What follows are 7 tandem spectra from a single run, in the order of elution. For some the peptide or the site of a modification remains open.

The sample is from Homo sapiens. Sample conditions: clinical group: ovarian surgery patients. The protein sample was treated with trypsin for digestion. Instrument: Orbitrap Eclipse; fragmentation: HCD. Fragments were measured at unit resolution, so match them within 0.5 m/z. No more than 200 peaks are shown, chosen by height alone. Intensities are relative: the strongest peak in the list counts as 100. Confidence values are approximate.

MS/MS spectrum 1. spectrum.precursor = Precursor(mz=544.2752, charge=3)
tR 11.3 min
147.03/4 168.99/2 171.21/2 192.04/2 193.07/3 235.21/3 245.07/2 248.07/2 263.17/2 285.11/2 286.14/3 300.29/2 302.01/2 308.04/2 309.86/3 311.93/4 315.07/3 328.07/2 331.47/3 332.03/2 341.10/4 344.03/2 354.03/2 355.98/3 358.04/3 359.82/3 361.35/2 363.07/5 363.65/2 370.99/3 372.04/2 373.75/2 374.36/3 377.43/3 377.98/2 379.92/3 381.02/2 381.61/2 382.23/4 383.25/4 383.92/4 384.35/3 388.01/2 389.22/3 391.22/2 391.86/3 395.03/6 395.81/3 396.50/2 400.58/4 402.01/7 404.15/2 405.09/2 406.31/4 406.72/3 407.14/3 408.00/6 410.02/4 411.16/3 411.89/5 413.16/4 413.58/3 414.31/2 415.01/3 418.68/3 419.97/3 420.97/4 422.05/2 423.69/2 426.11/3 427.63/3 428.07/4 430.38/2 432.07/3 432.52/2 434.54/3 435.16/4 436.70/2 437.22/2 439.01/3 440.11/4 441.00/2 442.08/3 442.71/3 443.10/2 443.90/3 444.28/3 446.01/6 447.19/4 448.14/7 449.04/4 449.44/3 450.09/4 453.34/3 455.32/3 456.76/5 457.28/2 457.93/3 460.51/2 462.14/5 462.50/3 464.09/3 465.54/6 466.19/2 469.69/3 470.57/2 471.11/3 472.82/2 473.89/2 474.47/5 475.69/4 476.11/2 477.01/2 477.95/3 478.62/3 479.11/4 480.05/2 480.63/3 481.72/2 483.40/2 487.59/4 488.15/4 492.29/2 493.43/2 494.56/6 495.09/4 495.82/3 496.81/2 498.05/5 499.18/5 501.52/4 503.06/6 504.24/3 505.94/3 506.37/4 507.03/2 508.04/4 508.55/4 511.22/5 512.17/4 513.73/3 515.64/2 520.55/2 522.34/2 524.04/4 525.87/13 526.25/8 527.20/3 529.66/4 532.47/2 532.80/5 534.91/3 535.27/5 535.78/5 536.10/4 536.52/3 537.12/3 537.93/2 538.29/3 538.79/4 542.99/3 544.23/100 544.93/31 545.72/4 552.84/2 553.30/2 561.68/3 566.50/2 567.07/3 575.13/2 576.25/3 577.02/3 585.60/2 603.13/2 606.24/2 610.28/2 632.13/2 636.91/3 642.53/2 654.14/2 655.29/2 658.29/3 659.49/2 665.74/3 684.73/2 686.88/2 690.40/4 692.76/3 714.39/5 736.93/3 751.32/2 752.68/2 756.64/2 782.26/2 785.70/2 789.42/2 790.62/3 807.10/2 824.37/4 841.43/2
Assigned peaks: no ion series assigned
Sequence: not identified

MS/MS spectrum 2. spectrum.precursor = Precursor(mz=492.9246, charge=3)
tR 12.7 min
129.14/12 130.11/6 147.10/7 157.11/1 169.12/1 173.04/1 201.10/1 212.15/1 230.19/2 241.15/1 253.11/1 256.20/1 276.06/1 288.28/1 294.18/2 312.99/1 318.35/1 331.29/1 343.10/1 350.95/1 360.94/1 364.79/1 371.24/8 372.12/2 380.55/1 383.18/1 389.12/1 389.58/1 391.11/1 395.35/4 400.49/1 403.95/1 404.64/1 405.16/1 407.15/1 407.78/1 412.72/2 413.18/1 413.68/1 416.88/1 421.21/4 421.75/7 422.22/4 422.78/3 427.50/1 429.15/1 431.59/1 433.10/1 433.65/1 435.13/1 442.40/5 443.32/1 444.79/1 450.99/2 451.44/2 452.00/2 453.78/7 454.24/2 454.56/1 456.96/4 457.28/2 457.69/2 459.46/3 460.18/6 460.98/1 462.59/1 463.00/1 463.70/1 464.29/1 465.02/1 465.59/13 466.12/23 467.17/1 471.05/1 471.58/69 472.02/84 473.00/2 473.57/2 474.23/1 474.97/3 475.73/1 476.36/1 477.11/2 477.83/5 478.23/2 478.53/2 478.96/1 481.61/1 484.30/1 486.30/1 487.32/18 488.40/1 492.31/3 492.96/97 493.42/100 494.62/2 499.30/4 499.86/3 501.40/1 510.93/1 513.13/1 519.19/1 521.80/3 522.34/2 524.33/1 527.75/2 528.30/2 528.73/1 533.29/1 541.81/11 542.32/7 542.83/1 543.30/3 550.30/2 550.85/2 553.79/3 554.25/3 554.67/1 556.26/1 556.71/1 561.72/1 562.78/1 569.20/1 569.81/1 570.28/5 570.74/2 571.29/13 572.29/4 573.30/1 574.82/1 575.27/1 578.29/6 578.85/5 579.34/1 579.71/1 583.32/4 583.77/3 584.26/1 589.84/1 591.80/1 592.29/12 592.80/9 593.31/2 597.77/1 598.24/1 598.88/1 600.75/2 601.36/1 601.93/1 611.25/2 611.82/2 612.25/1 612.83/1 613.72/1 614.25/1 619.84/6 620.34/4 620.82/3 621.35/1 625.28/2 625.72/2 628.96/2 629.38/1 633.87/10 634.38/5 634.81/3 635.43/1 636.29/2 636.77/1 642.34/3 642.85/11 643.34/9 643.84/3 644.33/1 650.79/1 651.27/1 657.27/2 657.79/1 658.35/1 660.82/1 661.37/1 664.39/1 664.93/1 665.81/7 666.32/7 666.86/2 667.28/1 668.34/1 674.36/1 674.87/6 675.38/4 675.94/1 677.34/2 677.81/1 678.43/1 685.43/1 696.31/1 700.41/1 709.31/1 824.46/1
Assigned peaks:
147.10: y1 +K
294.18: y2 +M[+15.9949]
453.78: y7^2
371.24: b3 +RVD
571.29: b5 +AE
541.81: b9^2
592.29: b10^2 +T
666.32: b11^2 +M[+15.9949]
129.14: a1 or y1-H2O
487.32: precursor-H2O^3
372.12: b3 isotope
572.29: b5 isotope
Sequence: RVDAENRLQTM[+15.9949]K
Certainty: high, 99%
Not ruled out: none in contention
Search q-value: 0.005

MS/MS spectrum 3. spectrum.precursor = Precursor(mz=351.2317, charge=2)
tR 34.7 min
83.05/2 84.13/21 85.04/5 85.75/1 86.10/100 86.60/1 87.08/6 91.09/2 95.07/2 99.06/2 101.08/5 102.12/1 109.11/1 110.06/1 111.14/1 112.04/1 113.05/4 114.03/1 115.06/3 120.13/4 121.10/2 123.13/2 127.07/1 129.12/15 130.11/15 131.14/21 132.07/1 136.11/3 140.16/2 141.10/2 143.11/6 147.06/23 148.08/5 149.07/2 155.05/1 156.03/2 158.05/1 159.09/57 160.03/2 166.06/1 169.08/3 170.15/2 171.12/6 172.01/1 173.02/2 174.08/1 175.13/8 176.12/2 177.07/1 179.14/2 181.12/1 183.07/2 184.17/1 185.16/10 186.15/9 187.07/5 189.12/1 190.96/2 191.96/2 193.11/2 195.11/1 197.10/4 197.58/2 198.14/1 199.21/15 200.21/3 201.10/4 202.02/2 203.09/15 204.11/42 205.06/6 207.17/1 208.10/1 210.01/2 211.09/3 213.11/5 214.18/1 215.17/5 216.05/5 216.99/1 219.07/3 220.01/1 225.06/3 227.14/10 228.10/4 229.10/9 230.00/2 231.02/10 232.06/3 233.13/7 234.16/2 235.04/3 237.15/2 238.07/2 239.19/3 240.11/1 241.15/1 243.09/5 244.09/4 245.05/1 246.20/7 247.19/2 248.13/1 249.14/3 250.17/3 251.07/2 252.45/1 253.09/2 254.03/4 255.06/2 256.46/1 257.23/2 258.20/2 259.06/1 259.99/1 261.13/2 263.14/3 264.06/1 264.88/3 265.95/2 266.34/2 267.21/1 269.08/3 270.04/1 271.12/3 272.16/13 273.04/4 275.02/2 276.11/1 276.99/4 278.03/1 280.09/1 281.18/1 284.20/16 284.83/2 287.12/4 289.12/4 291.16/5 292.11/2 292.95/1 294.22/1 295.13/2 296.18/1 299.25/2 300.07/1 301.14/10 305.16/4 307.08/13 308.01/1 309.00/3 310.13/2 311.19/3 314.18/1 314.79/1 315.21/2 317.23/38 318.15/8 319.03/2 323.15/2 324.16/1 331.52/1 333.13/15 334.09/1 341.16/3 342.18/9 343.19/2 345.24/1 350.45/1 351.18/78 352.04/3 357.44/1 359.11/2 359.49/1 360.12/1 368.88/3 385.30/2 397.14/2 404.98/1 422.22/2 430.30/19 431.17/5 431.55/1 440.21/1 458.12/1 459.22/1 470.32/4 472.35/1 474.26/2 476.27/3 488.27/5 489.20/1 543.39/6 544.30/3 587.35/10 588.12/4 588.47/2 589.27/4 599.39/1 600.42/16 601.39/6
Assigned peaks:
147.06: y1 +K
204.11: y2 +G
317.23: y3 +I
430.30: y4 +I
543.39: y5 +L
600.42: y6 +G
159.09: b2 +TG
272.16: b3 +L
129.12: y1-H2O
130.11: y1-NH3
141.10: b2-H2O
131.14: a2
342.18: precursor-H2O^2
86.10: imm L/I
431.17: y4 isotope
601.39: y6 isotope
Sequence: TGLIIGK
Certainty: fairly high, 90%
Not ruled out: none in contention
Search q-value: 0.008

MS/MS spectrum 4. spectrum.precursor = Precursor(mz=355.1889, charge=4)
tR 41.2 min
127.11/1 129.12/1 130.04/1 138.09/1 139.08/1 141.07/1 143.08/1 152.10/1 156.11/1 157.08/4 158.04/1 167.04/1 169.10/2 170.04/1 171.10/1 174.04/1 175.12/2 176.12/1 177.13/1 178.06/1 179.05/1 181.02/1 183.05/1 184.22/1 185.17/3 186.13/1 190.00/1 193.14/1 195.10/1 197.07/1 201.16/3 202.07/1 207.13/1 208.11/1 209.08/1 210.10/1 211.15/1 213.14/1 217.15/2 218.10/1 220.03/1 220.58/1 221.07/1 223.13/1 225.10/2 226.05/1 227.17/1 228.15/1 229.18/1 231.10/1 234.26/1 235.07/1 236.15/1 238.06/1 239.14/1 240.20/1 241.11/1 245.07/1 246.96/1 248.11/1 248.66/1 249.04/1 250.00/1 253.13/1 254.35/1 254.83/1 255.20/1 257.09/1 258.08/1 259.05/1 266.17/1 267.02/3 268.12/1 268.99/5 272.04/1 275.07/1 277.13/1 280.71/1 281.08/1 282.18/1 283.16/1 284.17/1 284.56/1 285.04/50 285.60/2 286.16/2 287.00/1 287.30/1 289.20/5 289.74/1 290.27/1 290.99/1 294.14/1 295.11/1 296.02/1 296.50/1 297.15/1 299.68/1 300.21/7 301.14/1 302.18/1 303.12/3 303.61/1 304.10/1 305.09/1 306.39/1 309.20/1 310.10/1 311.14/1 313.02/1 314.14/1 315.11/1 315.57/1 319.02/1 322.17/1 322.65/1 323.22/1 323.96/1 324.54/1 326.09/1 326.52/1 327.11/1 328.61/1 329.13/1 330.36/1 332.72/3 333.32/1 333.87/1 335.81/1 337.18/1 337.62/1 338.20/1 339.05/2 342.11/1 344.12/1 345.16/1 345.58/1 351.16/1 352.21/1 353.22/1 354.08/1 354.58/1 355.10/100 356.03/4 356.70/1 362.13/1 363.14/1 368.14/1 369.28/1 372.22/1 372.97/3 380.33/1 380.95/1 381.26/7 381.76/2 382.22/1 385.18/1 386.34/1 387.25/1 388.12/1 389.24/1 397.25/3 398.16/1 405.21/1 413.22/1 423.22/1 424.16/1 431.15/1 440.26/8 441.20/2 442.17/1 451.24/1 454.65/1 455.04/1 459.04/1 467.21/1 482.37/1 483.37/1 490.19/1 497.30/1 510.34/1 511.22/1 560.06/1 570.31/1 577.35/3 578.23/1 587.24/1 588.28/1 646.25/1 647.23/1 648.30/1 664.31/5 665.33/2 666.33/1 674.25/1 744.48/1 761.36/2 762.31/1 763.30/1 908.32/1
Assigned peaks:
175.12: y1 +R
303.12: y2 +Q
440.26: y3 +H
577.35: y4 +H
289.20: y4^2
664.31: y5 +S
332.72: y5^2
761.36: y6 +P
381.26: y6^2
185.17: b2 +AL
300.21: b3 +D
285.04: y2-H2O
441.20: y3 isotope
578.23: y4 isotope
665.33: y5 isotope
762.31: y6 isotope
Sequence: ALDLPFPSHHQR
Certainty: high, 99%
Not ruled out: none in contention
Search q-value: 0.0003

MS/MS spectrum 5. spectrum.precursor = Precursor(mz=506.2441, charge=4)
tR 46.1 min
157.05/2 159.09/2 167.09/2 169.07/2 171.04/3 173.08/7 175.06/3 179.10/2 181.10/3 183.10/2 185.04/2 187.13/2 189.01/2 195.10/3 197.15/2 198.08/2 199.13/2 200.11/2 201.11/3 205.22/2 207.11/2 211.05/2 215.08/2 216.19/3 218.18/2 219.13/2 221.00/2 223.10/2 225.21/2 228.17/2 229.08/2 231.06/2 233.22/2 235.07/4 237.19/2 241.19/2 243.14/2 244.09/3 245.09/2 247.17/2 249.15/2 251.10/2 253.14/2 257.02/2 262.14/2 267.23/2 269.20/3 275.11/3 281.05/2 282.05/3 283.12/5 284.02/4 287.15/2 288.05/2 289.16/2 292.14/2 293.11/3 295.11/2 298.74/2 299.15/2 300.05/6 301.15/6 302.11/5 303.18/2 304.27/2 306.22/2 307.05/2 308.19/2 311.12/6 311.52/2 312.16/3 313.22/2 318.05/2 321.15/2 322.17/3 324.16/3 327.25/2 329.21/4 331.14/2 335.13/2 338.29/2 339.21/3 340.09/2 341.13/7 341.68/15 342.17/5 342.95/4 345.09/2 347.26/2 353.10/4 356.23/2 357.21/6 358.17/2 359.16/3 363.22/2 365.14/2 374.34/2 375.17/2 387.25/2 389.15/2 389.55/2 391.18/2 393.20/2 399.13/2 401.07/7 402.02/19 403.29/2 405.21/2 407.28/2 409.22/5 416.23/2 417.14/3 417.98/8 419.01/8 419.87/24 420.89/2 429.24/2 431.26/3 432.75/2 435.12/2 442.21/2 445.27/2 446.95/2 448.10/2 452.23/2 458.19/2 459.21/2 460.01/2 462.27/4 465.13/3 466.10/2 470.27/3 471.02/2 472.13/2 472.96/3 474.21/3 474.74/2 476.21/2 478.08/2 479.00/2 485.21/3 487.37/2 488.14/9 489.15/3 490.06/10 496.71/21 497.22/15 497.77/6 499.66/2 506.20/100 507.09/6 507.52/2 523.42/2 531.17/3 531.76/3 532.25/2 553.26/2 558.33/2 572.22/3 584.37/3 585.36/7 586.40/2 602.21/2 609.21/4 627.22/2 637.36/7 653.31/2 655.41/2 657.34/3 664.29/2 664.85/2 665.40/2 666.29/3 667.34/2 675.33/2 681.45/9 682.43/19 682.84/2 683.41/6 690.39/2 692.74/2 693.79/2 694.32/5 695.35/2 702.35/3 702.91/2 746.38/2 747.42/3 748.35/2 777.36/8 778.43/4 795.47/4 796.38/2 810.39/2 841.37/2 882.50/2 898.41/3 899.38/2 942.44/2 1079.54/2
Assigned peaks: no ion series assigned
Sequence: unknown

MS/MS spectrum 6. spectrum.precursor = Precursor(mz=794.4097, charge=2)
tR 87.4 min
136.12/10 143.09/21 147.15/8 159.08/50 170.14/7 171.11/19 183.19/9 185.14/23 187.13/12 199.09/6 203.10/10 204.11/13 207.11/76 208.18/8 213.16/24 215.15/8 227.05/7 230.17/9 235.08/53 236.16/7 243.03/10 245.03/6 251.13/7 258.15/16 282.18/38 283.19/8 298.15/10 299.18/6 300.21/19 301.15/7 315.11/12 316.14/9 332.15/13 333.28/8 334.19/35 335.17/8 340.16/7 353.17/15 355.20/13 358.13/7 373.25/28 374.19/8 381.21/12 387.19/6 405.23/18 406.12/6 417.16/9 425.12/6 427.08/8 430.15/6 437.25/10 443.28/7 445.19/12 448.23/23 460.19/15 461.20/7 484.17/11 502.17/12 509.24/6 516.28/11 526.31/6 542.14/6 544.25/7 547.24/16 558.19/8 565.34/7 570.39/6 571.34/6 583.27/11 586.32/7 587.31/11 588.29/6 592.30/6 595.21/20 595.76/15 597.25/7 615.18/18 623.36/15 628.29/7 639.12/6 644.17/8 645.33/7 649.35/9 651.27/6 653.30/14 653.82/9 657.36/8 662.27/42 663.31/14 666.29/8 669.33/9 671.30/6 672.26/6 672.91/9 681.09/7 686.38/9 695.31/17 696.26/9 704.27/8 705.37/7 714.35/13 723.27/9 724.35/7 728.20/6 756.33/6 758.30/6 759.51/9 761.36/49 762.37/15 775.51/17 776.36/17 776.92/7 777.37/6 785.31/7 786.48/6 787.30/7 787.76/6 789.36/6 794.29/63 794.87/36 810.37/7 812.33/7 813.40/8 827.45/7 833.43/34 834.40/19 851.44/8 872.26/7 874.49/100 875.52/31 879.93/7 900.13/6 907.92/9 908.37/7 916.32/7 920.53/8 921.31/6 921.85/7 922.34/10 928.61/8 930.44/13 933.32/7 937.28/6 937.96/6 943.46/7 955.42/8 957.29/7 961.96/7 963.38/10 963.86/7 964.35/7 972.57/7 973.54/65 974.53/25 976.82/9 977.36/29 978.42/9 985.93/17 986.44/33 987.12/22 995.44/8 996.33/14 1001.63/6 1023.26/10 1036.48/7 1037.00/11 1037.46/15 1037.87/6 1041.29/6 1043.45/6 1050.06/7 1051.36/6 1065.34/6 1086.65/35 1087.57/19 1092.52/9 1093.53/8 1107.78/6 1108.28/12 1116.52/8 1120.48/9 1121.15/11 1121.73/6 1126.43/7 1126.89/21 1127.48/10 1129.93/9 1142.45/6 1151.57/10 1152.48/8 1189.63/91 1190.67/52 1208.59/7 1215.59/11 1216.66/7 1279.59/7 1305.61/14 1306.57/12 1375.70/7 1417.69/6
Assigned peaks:
147.15: y1 +K
204.11: y2 +G
448.23: y4 +DE
547.24: y5 +V
662.27: y6 +D
761.36: y7 +V
381.21: y7^2
874.49: y8 +L
973.54: y9 +V
1086.65: y10 +L
1215.59: y11 +E
1417.69: y13 +SD
171.11: b2 +GL
258.15: b3 +S
373.25: b4 +D
502.17: b5 +E
615.18: b6 +L
714.35: b7 +V
827.45: b8 +L
187.13: y2-NH3
355.20: b4-H2O
484.17: b5-H2O
597.25: b6-H2O
143.09: a2
230.17: a3
587.31: a6
374.19: b4 isotope
663.31: y6 isotope
762.37: y7 isotope
875.52: y8 isotope
974.53: y9 isotope
1087.57: y10 isotope
1216.66: y11 isotope
Sequence: GLSDELVLVDVDEGK
Certainty: high, 99%
Not ruled out: none in contention
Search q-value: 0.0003

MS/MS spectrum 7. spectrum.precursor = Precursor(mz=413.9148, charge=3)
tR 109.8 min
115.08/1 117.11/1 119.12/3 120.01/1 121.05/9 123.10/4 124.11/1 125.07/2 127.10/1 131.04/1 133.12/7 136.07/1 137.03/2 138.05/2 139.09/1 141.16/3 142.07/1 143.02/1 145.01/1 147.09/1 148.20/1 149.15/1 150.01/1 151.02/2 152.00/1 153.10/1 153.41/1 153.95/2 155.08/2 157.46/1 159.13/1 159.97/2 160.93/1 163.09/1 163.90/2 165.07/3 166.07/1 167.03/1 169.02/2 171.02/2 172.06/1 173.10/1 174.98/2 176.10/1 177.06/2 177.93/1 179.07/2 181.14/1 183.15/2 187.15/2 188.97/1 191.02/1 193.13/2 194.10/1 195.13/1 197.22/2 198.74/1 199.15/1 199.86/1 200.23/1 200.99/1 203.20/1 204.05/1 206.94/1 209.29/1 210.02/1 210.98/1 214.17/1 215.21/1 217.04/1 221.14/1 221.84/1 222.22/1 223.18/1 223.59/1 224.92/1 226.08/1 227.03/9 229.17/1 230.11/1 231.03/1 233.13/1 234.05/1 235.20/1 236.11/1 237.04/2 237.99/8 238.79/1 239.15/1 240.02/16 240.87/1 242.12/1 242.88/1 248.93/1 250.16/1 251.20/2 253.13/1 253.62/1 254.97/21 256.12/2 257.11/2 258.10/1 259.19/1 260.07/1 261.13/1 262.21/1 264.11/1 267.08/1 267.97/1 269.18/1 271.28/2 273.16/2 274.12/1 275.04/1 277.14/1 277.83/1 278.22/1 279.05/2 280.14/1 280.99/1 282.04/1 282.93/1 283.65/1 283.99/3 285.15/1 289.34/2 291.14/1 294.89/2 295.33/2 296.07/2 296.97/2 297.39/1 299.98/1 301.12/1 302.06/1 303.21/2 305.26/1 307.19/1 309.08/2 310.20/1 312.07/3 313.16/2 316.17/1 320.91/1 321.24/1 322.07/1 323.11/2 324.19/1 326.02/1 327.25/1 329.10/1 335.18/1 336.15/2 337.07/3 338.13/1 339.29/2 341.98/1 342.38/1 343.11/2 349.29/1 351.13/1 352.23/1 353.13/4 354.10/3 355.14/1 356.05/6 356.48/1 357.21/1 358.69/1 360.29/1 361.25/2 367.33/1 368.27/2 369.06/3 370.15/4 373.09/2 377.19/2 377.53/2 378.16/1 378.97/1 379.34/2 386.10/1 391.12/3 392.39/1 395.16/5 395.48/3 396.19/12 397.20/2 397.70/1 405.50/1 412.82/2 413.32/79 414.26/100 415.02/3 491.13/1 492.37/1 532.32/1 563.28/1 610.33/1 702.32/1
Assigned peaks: no ion series assigned
Sequence: not identified